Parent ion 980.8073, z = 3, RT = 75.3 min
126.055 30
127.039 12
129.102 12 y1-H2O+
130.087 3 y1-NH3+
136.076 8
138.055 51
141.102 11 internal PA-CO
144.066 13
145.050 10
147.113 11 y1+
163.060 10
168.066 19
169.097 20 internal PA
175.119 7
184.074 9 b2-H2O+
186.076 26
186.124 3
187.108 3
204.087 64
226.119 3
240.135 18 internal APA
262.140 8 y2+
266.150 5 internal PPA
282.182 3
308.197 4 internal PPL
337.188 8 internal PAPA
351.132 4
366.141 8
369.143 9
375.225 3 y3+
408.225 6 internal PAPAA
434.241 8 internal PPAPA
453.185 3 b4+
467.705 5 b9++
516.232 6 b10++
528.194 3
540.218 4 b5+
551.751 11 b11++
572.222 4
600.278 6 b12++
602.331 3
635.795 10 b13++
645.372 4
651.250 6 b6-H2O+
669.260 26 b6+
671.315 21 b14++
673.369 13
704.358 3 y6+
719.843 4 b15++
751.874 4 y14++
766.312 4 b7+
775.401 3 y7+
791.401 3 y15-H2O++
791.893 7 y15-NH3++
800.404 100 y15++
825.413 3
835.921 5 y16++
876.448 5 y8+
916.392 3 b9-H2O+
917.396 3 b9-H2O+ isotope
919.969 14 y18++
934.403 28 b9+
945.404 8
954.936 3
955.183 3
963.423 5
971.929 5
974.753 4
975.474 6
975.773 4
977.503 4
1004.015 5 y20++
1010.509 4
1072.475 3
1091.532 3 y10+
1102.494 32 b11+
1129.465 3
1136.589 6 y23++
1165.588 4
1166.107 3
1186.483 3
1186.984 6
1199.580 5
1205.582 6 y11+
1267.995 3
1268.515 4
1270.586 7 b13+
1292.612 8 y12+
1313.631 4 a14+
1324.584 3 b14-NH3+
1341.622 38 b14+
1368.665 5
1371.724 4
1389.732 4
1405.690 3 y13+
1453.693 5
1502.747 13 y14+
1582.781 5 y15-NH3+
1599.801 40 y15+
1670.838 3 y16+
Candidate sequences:
1. SNNHSEPPAPAPAAPPLSNNTTANNTIDK: 99%
Chemical formula: C123H194N38O46; Matched intensity: 59%; Backbone bonds with an ion: 21 of 28; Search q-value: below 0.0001; Precursor neutral mass: 2939.400 Da; Stretches of unproven order: S1-H4, P8-A9, N20-T21, N24-T26

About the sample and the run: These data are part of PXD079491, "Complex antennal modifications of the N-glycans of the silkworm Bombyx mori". The sample was sourced from Bombyx mori. Sample conditions: extract: HILIC glycopeptide enrichment, trypsin in-solution digest. The protein sample was treated with trypsin for digestion. Acquisition details: instrument Q Exactive HF, fragmentation HCD.